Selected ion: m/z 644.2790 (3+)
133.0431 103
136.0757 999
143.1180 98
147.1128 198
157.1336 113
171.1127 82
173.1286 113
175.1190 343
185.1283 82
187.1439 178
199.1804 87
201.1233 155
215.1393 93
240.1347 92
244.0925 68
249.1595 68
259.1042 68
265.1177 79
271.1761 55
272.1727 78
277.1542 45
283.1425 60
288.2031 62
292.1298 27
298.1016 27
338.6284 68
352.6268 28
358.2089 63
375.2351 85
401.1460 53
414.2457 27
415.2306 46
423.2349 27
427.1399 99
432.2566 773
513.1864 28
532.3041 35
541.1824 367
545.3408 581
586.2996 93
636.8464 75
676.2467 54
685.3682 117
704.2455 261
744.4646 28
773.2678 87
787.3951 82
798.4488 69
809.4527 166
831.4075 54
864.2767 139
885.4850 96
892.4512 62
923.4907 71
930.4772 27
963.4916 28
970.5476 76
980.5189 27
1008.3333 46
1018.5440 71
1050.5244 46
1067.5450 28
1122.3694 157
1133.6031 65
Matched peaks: 175.1190 y1, 288.2031 y2, 375.2351 y3, 432.2566 y4, 545.3408 y5, 809.4527 y7, 923.4907 y8, 980.5189 y9, 1067.5450 y10, 427.1399 b3, 541.1824 b4, 704.2455 b5, 352.6268 b5^2+, 864.2767 b6, 1008.3333 b8, 1122.3694 b9, 271.1761 y2-17, 358.2089 y3-17, 414.2457 y4-18, 415.2306 y4-17, 963.4916 y9-17, 1050.5244 y10-17, 513.1864 a4, 676.2467 a5, 143.1180 LG-28 internal, 171.1127 LG internal, 173.1286 SL-28 internal, 187.1439 TL-28 internal, 201.1233 SL internal, 215.1393 TL internal, 259.1042 SGN internal, 265.1177 YT internal, 133.0431 immonium C(cam), 136.0757 immonium Y
Candidates, best first:
1. (+42.01)-SC(+57.02)HNYC(+57.02)SGNYTLGSLR: 99%
Modified residues: acetylation on the N-terminus, carbamidomethylation on C2 and carbamidomethylation on C6 | Calculated mass: 1929.8098 Da | Precursor error: +2.8 ppm | Intensity explained: 72% | Cleavages seen: 12 of 15 | From protein: Keratin-associated protein (A0A8C2NFI3) | Measured neutral mass: 1929.815 Da | Residues the ladder does not order: S1-H3, Y10-T11

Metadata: Organism(s): Capra hircus. Protease for the digest: trypsin. The measurements were made on Q Exactive HF.